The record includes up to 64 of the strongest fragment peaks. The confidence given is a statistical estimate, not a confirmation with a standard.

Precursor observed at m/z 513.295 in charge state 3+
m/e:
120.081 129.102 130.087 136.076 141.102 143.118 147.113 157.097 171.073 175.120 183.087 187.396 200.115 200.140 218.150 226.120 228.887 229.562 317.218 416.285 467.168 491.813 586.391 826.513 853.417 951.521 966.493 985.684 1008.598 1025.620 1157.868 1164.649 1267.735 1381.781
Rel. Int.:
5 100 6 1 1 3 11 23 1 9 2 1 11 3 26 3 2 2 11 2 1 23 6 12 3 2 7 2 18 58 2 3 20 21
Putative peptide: GVNPDRALEGIVVAK
P(correct): 0.99
Formula: C67H116N20O21 | Intensity explained: 57% | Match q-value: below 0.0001 | Protein match: DNA repair and recombination protein RadA (radA3, A0A060HNS0) | Location: 200-214 | Neutral mass: 1536.863 Da | Stretches of unproven order: G1-V2, P4-E9, G10-I11
Ion assignments:
129.102 → a_2
130.087 → y_1-17
147.113 → y_1
157.097 → b_2
200.140 → y_2-18
218.150 → y_2
317.218 → y_3
416.285 → y_4
586.391 → y_6
1267.735 → y_12
1381.781 → y_13

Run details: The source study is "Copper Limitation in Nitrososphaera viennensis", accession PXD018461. Species: Nitrososphaera viennensis EN76. Sample details: strain: EN76; material: cells; treatment: copper limitation (TETA chelator); time: 13 days; extract: TRIzol protein extract. The digest was prepared with trypsin. Spectra were acquired on Q Exactive Plus. Where isotope peaks gave a fragment's charge, it was converted to its singly charged m/z.